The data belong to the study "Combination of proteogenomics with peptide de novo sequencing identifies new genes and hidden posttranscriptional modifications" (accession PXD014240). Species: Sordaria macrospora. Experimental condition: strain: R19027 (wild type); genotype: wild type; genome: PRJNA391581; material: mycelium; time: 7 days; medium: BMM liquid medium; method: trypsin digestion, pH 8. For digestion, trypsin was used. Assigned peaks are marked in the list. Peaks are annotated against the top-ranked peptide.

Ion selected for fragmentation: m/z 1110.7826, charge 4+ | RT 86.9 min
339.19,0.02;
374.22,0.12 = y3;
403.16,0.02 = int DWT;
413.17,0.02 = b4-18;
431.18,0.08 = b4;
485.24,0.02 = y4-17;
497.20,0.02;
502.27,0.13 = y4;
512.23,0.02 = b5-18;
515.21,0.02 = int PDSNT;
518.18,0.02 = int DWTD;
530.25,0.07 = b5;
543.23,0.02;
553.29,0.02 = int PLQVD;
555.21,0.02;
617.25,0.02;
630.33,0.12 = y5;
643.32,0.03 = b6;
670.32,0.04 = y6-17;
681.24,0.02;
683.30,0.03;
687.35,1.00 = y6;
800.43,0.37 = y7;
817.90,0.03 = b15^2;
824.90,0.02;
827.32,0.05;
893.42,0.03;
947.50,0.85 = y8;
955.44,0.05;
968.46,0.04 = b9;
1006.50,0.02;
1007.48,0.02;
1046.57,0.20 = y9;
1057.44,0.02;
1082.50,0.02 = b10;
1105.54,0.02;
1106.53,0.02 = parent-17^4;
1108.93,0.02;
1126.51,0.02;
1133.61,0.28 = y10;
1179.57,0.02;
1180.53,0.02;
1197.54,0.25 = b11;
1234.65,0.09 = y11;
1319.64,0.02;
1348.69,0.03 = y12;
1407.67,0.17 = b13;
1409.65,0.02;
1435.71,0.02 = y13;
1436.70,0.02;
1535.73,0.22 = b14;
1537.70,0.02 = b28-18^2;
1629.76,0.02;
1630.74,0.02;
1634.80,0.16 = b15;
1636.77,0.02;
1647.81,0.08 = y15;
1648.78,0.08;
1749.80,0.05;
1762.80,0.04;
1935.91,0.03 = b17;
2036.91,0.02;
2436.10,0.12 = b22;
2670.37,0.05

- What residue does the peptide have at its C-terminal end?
  R = arginine.

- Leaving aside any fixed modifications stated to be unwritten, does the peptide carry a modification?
  No, there is none to report.

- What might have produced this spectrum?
  TEAEVISTHNDPLQVDWTDVNALEDPDSNTSVFIGQQAQR
Match confidence: 99%